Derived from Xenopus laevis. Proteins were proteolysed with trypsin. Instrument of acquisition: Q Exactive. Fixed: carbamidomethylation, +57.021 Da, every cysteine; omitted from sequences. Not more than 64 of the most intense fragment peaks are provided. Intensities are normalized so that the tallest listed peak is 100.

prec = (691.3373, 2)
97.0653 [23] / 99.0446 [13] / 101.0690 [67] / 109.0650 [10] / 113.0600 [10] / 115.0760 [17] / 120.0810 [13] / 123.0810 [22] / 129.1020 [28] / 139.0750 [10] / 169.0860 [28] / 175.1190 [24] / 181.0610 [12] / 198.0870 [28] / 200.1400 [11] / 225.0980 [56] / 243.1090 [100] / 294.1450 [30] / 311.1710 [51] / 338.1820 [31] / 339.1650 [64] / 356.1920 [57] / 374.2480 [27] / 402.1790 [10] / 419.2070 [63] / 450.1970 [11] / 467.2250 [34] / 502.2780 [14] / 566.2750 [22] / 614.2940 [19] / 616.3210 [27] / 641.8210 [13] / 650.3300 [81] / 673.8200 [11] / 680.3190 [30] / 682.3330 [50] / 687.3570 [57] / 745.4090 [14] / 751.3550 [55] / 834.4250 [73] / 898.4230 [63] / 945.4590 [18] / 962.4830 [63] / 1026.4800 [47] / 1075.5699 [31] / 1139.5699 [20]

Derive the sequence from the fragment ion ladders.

The uncharged mass of the precursor at m/z 691.3373 (2+) is 1380.660 Da.

y ladder (C-terminus first), start = water + proton (19.018):
y1 175.1190: +156.1012 = R
y3 419.2070: +244.0880 = maybe D + E, or M(+15.99) + P; order not shown
y4 566.2750: +147.0680 = F
y5 680.3190: +114.0440 = N
y6 751.3550: +71.0360 = A
y7 898.4230: +147.0680 = F
y8 1026.4800: +128.0570 = Q
y9 1139.5699: +113.0899 = L/I
Gap between the last y ion and the whole peptide (MH+): 242.10 = maybe N + Q; order not shown

Beginning at a proton (1.007), read the b ions from the N-terminus:
b2 243.1090: +242.1017 = maybe N + Q; order not shown
b3 356.1920: +113.0830 = L/I

What the steps support is {242.1017}LQFANF{244.0880}R; they leave the rest open. L stands for leucine or isoleucine, which have the same mass.

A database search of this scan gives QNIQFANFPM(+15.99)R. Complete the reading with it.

- QN: calculated 242.102, observed 242.1017
- PM(+15.99): calculated 244.088, observed 244.0880
The whole peptide comes to 1380.661 Da, against 1380.660 measured.

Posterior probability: 99%
Fragment ions: 101.0690 a1; 120.0810 F immonium; 175.1190 y1; 225.0980 b2-H2O; 243.1090 b2; 338.1820 b3-H2O; 339.1650 b3-NH3; 356.1920 b3; 402.1790 y3-NH3; 419.2070 y3; 467.2250 b4-NH3; 502.2780 y4-CH4SO; 566.2750 y4; 614.2940 b5-NH3; 616.3210 y5-CH4SO; 680.3190 y5; 682.3330 p-H2O^2+; 687.3570 y6-CH4SO; 751.3550 y6; 834.4250 y7-CH4SO; 898.4230 y7; 945.4590 b8-H2O; 962.4830 y8-CH4SO; 1026.4800 y8; 1075.5699 y9-CH4SO; 1139.5699 y9